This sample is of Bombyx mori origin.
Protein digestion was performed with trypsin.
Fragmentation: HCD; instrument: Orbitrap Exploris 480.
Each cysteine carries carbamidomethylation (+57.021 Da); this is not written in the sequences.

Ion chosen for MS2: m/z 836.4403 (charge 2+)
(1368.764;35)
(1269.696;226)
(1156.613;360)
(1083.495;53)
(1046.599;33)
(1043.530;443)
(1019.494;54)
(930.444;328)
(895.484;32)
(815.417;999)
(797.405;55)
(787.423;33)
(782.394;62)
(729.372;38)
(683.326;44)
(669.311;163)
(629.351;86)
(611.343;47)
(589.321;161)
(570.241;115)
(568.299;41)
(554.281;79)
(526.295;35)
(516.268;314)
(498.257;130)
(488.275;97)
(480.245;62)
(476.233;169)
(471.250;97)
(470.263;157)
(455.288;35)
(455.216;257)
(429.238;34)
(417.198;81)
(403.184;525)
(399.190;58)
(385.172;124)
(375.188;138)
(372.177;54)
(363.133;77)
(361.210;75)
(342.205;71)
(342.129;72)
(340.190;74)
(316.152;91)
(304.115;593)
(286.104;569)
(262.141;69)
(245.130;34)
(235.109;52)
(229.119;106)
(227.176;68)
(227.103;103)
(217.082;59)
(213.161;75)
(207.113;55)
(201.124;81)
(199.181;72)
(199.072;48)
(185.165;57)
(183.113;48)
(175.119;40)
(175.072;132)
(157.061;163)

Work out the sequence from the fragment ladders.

The precursor has m/z 836.4403 and charge 2+, which gives a neutral mass of 1670.866 Da.

The y series is read from the C-terminus and starts from water plus a proton (19.018):
y2 262.141: +243.123 = possibly D + K, or R + S (order not shown)
y3 361.210: +99.069 = V
y4 476.233: +115.023 = D
y5 589.321: +113.088 = L/I
y7 815.417: +226.096 = possibly E + P (order not shown)
y8 930.444: +115.027 = D
y9 1043.530: +113.086 = L/I
y10 1156.613: +113.083 = L/I
y11 1269.696: +113.083 = L/I
y12 1368.764: +99.068 = V
From the last y ion to the whole peptide (MH+): 303.11 = an unresolved gap

b ladder (N-terminus first), start = proton (1.007):
b2 175.072: +174.065 = maybe S + S
b3 304.115: +129.043 = E
b4 403.184: +99.069 = V
b5 516.268: +113.084 = L/I
b6 629.351: +113.083 = L/I

Putting the steps together: <174.065>EVLLLD<226.096>LDV<243.123>. This is not a full sequence. L = Leu or Ile.

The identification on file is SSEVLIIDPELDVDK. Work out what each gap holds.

SS weighs 174.064, for the gap of 174.065.
PE weighs 226.095, for the gap of 226.096.
DK weighs 243.122, for the gap of 243.123.
Calculated mass 1670.861 Da; observed 1670.866 Da.

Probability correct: 99%
Marked peaks: 157.061: b2-H2O, 175.072: b2, 185.165: int(VL-CO), 199.072: int(SE-H2O), 199.181: int(LI-CO), 201.124: int(EV-CO), 213.161: int(VL), 217.082: int(SE), 227.103: int(PE), 227.176: int(LI), 229.119: int(EV), 262.141: y2, 286.104: b3-H2O, 304.115: b3, 316.152: int(SEV), 340.190: int(PEL), 342.129: int(DPE), 342.205: int(EVL), 361.210: y3, 375.188: a4, 385.172: b4-H2O, 403.184: b4, 429.238: int(SEVL), 455.216: int(IDPE), 455.288: int(EVLI), 476.233: y4, 488.275: a5, 498.257: b5-H2O, 516.268: b5, 554.281: int(PELDV), 589.321: y5, 611.343: b6-H2O, 629.351: b6, 669.311: int(PELDVD), 797.405: y7-H2O, 815.417: y7, 930.444: y8, 1043.530: y9, 1156.613: y10, 1269.696: y11, 1368.764: y12